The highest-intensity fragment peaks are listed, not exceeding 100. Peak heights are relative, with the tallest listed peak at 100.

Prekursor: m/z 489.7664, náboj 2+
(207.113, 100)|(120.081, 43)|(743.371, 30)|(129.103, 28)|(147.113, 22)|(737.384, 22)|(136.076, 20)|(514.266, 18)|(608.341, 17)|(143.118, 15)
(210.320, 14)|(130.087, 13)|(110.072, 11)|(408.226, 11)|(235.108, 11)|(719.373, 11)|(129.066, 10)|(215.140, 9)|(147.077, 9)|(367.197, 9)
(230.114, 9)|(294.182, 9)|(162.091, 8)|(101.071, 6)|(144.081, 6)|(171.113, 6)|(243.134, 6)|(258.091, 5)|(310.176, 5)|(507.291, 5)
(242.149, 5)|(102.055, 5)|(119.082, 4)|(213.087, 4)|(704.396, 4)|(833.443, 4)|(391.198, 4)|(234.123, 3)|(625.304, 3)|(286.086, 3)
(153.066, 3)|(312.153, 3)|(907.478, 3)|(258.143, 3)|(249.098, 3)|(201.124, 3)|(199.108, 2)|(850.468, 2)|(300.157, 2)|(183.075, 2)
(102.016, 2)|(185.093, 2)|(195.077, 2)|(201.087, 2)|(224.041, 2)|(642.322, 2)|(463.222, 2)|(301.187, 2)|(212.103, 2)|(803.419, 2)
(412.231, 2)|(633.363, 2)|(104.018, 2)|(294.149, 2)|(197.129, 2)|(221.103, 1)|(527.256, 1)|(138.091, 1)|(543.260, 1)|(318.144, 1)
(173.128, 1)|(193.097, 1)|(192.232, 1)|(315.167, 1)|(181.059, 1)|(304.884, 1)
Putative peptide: QIEKQ[Deamidated]FGK [favoured]
Neutral mass: 977.518 Da
Matched peaks:
ion	m/z
a1	101.071
E immonium	102.055
F immonium	120.081
y1-H2O	129.103
y1-NH3	130.087
y1	147.113
b2	242.149
y4-NH3	463.222
y5	608.341
y6-H2O	719.373
y6	737.384
y7-NH3	833.443
y7	850.468

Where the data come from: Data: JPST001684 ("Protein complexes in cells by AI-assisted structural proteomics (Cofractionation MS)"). The biological source of the sample is Bacillus subtilis subsp. subtilis str. 168. Conditions of this sample: strain: 168. Digestion of the proteins employed trypsin. Analysis was carried out on Q Exactive.